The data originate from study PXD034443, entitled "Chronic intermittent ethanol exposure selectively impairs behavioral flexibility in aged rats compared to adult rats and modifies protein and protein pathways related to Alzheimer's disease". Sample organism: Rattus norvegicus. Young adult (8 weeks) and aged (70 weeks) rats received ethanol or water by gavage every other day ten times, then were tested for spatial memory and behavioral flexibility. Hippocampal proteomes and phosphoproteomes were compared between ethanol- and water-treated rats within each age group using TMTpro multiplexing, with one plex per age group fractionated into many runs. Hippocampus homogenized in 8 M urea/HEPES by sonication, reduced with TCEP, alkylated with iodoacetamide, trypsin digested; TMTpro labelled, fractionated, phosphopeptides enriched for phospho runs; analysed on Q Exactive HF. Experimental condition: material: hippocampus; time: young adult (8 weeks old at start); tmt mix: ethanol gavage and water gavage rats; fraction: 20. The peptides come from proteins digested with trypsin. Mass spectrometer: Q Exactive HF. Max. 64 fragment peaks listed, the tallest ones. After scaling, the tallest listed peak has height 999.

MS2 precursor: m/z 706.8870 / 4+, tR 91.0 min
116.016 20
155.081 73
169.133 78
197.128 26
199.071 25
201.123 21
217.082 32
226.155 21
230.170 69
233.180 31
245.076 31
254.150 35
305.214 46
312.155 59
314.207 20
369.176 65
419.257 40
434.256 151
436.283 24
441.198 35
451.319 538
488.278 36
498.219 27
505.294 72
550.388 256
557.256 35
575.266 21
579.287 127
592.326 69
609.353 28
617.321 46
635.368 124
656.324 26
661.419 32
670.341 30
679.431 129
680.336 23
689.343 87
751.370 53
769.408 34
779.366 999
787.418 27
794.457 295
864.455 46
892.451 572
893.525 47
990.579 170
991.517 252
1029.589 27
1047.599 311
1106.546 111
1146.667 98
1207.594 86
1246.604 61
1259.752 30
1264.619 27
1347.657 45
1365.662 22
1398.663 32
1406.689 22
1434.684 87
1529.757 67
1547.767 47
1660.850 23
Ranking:
1. [TMTpro]-GGC[Carbamidomethyl]EAIVDTGTSLLVGPVDEVK[TMTpro] (confidence 0.99)
Chemical formula: C110[13C]14H208N26[15N]4O41S | Monoisotopic mass: 2823.5185 Da | Precursor error: +0.1 ppm | Share of listed intensity explained: 82% | Protein: Cathepsin D (Ctsd, P24268) | Position in protein: 283-304 | Protein's organism: Rattus norvegicus
Peak assignments:
int GP	155.081
int PV-CO	169.133
int PV	197.128
int DT-H2O	199.071
int SL	201.123
int DT	217.082
int DE	245.076
int VGP	254.150
cleaved tag	305.214
int PVD	312.155
int SLL	314.207
int GPVD	369.176
b2+	419.257
int PVDE	441.198
y1+	451.319
y2+	550.388
b3+	579.287
y3-H2O+	661.419
y3+	679.431
a5+	751.370
b5+	779.366
y4+	794.457
a6+	864.455
b6+	892.451
y5+	893.525
y6+	990.579
b7+	991.517
y7-H2O+	1029.589
y7+	1047.599
b8+	1106.546
y8+	1146.667
b9+	1207.594
b10-H2O+	1246.604
y9+	1259.752
b10+	1264.619
b11-H2O+	1347.657
b11+	1365.662
b12-H2O+	1434.684
b13-H2O+	1547.767
b14-H2O+	1660.850